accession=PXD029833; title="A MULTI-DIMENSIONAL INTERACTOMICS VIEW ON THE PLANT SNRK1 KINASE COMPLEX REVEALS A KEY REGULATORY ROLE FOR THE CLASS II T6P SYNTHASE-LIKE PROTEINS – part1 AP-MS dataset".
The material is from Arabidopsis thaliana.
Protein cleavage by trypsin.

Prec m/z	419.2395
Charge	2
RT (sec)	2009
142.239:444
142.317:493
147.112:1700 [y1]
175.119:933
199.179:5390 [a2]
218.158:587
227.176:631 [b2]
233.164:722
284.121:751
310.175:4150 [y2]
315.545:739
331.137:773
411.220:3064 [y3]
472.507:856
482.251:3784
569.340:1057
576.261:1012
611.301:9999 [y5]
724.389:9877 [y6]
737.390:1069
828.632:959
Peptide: ILEATYK (confidence 0.99)
Backbone bonds with an ion: 5 of 6; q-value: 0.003; Observed mass: 836.464 Da; Residues the ladder does not order: E3-A4